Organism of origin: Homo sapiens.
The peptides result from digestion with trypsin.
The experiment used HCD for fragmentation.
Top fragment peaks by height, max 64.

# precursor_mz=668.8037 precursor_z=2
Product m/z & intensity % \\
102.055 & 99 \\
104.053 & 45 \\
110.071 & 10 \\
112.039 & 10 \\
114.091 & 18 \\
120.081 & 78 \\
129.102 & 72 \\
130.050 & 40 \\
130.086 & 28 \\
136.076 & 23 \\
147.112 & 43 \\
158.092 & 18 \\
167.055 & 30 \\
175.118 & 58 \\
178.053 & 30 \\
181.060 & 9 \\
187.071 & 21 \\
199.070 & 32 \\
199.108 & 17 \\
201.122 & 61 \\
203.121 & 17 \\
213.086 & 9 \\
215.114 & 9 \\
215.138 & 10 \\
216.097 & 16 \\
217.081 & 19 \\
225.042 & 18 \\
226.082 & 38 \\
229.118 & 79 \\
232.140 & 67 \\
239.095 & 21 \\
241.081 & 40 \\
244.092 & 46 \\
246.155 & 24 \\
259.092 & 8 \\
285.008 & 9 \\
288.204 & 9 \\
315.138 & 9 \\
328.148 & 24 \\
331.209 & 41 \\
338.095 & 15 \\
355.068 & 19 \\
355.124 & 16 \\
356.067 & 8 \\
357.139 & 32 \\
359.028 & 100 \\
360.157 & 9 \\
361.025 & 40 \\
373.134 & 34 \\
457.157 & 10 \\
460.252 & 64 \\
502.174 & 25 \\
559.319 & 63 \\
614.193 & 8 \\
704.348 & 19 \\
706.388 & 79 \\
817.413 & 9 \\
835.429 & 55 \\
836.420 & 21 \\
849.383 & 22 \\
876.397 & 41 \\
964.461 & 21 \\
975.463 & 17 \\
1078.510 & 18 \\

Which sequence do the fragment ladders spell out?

Precursor m/z 668.8037, charge 2+, neutral mass 1335.593 Da.

y ladder, starting at 19.018 for water plus a proton, read from the C-terminus:
y1 175.118: +156.100 = R
y2 232.140: +57.022 = G
y3 331.209: +99.069 = V
y4 460.252: +129.043 = E
y5 559.319: +99.067 = V
y6 706.388: +147.069 = F
y7 835.429: +129.041 = E
y8 964.461: +129.032 = E
y9 1078.510: +114.049 = N
Last y ion to MH+: 258.09 = tentatively E + E

Here is the b series, read from the N-terminus and starting from a proton (1.007):
b1 130.050: +129.043 = tentatively E
b2 259.092: +129.042 = E
b3 373.134: +114.042 = N
b4 502.174: +129.040 = E

Result: [129.043 Da]ENEEFVEVGR, incomplete where a mass is shown.

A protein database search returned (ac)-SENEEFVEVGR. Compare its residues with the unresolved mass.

Gap 129.043 -> (ac)-S (129.043)
The peptide's calculated mass is 1335.594 Da.

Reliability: 0.99
Peaks accounted for:
* 175.118 = y1
* 232.140 = y2
* 331.209 = y3
* 460.252 = y4
* 559.319 = y5
* 706.388 = y6
* 835.429 = y7
* 964.461 = y8
* 1078.510 = y9
* 130.050 = b1
* 259.092 = b2
* 373.134 = b3
* 502.174 = b4
* 158.092 = y1-NH3
* 215.114 = y2-NH3
* 817.413 = y7-H2O
* 241.081 = b2-H2O
* 355.124 = b3-H2O
* 614.193 = b5-NH3
* 102.055 = a1
* 201.122 = int(VE-CO)
* 216.097 = int(EN-CO)
* 226.082 = int(EN-H2O)
* 229.118 = int(VE)
* 244.092 = int(EN)
* 120.081 = immonium F